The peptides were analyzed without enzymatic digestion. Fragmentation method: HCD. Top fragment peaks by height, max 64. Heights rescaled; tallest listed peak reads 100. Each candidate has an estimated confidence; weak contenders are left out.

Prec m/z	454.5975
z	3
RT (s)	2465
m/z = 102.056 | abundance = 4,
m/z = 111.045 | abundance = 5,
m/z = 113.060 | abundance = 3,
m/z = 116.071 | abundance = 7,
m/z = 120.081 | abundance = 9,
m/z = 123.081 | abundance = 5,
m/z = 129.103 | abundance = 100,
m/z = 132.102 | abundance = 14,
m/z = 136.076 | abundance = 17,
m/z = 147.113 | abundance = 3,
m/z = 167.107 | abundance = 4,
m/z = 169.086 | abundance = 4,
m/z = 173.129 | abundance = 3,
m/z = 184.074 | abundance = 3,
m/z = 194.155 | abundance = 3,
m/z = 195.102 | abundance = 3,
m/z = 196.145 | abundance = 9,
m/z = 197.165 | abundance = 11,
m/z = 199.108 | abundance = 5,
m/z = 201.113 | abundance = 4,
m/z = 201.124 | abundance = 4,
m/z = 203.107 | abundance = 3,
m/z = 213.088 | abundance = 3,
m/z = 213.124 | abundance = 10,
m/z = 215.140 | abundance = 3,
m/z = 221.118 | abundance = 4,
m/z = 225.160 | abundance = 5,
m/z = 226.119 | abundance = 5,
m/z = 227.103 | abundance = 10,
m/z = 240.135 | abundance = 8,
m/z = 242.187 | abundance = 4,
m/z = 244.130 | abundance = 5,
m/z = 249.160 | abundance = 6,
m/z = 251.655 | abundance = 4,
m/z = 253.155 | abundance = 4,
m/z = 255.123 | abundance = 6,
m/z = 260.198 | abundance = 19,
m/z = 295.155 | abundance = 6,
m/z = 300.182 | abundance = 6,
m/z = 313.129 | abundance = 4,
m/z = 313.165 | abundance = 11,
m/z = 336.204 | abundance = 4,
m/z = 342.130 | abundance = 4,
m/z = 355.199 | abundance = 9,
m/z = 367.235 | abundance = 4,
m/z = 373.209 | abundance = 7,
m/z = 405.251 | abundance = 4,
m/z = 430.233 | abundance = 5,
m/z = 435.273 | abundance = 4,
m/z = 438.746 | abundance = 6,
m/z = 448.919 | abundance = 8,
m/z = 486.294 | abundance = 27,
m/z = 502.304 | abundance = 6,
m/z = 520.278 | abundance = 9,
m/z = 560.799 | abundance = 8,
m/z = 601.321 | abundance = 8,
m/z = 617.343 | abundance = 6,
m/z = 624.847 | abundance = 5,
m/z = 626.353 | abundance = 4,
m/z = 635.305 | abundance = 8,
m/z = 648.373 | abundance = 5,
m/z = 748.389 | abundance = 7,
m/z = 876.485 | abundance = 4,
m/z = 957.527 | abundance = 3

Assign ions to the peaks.
mz,ion
132.10,y1 +L
260.20,y2 +K
486.29,y4 +PE
601.32,y5 +D
957.53,y8 +DKI
560.80,y9++ +Y
617.34,y10++ +L
242.19,b2 +KL
405.25,b3 +Y
520.28,b4 +D
648.37,b5 +K
876.49,b7 +ID
438.75,b7++
225.16,b2-NH3
430.23,b7-NH3++
448.92,precursor-NH3+++
342.13,int. DPE
355.20,int. PEK
102.06,imm. E
136.08,imm. Y

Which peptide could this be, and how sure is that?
{"KLYDKIDPEKL": "very high"}

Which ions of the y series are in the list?
y1, y2, y4, y5, y8, y9 and y10.

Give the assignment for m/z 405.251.
The peak at m/z 405.251 is the ion b3, which here means the first 3 residues (KLY), charge 1+.

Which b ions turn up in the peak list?
b2, b3, b4, b5 and b7.

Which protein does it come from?
Acyl carrier protein, mitochondrial (Ndufab1, Q9CR21), residues 88 to 98.